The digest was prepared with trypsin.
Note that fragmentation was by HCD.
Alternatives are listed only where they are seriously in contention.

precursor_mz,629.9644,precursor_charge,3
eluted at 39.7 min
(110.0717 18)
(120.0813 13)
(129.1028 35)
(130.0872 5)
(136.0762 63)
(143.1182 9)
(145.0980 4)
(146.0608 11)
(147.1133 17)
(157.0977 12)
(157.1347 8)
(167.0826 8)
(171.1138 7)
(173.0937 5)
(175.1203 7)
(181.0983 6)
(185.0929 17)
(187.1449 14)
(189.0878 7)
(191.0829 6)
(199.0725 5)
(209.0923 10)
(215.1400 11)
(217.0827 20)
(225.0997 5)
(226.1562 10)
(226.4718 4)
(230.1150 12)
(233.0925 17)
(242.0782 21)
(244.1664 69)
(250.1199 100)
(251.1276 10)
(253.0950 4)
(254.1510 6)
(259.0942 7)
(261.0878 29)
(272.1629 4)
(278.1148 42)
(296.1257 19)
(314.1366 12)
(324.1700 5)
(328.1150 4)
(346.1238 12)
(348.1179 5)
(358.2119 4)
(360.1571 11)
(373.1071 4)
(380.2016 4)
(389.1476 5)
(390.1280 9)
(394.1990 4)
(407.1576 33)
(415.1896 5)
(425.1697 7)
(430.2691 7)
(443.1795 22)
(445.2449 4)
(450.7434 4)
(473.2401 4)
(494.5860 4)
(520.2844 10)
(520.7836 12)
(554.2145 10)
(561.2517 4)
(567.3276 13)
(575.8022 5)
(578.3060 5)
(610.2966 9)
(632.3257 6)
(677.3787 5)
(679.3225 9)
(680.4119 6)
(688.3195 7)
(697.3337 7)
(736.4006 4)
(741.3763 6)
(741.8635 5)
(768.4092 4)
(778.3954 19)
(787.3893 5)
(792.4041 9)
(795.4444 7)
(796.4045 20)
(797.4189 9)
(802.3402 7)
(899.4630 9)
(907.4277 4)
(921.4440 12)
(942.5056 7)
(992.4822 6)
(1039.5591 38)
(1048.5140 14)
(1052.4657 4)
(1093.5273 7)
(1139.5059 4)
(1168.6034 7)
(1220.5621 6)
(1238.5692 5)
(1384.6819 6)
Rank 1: NYEPSEEPFDIHSVPK - very high
PTMs: none | Precursor mass error: +1.4 ppm | Intensity explained: 65% | Bond coverage: 12 of 15 | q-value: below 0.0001
Annotated peaks:
  147.1133 y1
  244.1664 y2
  430.2691 y4
  567.3276 y5
  680.4119 y6
  795.4444 y7
  942.5056 y8
  1039.5591 y9
  520.2844 y9^2
  1168.6034 y10
  1384.6819 y12
  741.3763 y13^2
  494.5860 y13^3
  278.1148 b2
  407.1576 b3
  129.1028 y1-H2O
  130.0872 y1-NH3
  226.1562 y2-H2O
  575.8022 y10-H2O^2
  261.0878 b2-NH3
  389.1476 b3-H2O
  390.1280 b3-NH3
  250.1199 a2
  157.0977 internal-PS-CO
  167.0826 internal-PS-H2O
  185.0929 internal-PS
  189.0878 internal-SE-CO
  199.0725 internal-SE-H2O
  217.0827 internal-SE
  225.0997 internal-HS
  259.0942 internal-EE
  296.1257 internal-EPS-H2O
  314.1366 internal-EPS
  324.1700 internal-HSV
  328.1150 internal-SEE-H2O
  346.1238 internal-SEE
  360.1571 internal-PFD
  443.1795 internal-EPSE
  473.2401 internal-PFDI
  610.2966 internal-PFDIH
  697.3337 internal-PFDIHS
  110.0717 immonium H
  120.0813 immonium F
  136.0762 immonium Y
  520.7836 y9^2 isotope